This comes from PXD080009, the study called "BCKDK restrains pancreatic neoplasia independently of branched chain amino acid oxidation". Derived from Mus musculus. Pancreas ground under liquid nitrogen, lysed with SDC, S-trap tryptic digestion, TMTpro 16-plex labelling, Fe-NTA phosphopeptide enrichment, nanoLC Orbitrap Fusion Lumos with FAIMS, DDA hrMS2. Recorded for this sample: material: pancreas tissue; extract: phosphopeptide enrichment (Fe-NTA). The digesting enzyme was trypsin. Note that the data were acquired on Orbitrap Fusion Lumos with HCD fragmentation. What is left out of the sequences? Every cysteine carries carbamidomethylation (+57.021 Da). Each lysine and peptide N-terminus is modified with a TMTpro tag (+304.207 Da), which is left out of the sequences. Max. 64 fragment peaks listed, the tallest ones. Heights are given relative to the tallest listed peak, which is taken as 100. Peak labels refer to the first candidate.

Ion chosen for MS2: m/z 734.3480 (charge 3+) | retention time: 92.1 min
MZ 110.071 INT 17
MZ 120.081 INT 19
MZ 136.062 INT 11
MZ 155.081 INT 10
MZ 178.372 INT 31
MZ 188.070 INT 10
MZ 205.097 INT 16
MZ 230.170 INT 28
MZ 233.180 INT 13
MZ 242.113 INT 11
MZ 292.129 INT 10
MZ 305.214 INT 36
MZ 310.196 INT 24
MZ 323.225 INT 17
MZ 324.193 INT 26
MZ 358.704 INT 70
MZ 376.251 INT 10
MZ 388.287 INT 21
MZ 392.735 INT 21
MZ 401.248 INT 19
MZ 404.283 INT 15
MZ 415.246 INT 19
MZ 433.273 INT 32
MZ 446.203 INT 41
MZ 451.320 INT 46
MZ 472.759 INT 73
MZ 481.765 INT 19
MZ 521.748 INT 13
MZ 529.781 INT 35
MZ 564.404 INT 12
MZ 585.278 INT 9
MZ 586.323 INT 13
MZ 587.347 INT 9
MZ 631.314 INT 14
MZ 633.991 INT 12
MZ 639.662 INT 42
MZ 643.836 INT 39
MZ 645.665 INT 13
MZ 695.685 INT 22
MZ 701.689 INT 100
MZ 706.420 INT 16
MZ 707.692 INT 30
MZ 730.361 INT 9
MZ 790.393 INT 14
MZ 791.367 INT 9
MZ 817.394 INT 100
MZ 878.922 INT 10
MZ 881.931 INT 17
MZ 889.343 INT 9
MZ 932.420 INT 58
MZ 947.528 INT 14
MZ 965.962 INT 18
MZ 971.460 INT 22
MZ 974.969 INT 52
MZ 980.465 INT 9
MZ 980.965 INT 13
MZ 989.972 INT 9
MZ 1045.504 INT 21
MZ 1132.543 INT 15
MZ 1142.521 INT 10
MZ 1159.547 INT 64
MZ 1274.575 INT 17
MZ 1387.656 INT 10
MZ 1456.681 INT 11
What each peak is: y1 +W = 205.097, y2 +S = 292.129, y4 +PG = 446.203, y6 +QR = 730.361, y7 +S = 817.394, y8 +D = 932.420, y9 +L = 1045.504, y10 +N = 1159.547, y11 +D = 1274.575, y12 +L = 1387.656, b3^2+ +RGE = 324.193, b6^2+ +S(ph)LD = 521.748, y5-NH3 = 585.278, y10-NH3 = 1142.521, y13-H3PO4 = 1456.681, b4-H3PO4^2+ = 358.704, b5-H3PO4^2+ = 415.246, b6-H3PO4^2+ = 472.759, b7-H3PO4^2+ = 529.781, b8-H3PO4^2+ = 586.323, b9-H3PO4^2+ = 643.836, b11-H2O^2+ = 791.367, b15-H2O^2+ = 989.972, precursor-H3PO4^3+ = 701.689, internal-PG = 155.081, internal-PGS = 242.113, cleaved tag = 305.214
Rank 1: RGES(ph)LDNLDSQRPGSW, almost certain
Modified residues: phosphorylation on S4; Chemical formula: C83[13C]7H143N26[15N]2O34P; Calculated mass: 2200.0235 Da; Mass error: -0.6 ppm; Bonds covered: 11 of 15; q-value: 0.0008; Cleavage: one end was not made by the enzyme; Order taken from the database: R1-E3, Q11-R12, P13-G14